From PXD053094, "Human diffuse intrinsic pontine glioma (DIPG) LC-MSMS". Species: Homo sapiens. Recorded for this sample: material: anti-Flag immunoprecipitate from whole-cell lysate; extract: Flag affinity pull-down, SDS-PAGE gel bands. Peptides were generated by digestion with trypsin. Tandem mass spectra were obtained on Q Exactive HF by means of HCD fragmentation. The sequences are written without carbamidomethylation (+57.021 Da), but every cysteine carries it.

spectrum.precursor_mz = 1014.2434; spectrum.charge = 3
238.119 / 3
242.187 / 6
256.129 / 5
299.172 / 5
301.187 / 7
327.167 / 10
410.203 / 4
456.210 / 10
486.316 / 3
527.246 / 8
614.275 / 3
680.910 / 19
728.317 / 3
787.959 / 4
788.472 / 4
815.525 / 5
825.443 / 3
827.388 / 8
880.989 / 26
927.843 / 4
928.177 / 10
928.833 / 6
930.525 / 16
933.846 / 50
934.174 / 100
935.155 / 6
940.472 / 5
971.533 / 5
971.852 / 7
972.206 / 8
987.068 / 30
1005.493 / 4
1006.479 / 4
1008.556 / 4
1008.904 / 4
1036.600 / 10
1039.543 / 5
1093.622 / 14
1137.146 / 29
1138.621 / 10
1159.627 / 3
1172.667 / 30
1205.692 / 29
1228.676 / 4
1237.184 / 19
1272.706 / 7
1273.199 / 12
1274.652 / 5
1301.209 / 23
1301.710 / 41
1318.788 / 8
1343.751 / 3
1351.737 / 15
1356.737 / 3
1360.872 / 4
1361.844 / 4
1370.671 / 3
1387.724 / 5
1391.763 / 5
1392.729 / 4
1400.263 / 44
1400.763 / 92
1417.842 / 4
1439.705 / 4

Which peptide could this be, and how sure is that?
KIPTGAEASNVLVGEVDFLERPIIAFVR
Match confidence: 0.90

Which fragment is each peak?
y7 at 815.525, y8²⁺ at 486.316, y11²⁺ at 680.910, y13²⁺ at 787.959, y15²⁺ at 880.989, y16²⁺ at 930.525, y17²⁺ at 987.068, y18²⁺ at 1036.600, y19²⁺ at 1093.622, y20²⁺ at 1137.146, y21²⁺ at 1172.667, y22²⁺ at 1237.184, y23²⁺ at 1272.706, y24²⁺ at 1301.209, y25²⁺ at 1351.737, y26²⁺ at 1400.263, y26³⁺ at 933.846, y27³⁺ at 971.533, b2 at 242.187, y22-NH3²⁺ at 1228.676, y26-NH3²⁺ at 1391.763, b25-H2O²⁺ at 1301.710, precursor-NH3³⁺ at 1008.556, PTG-H2O internal at 238.119, PTG internal at 256.129, PTGA internal at 327.167, PTGAE internal at 456.210, PTGAEA internal at 527.246, y26³⁺ 13C at 934.174, y23²⁺ 13C at 1273.199, y26²⁺ 13C at 1400.763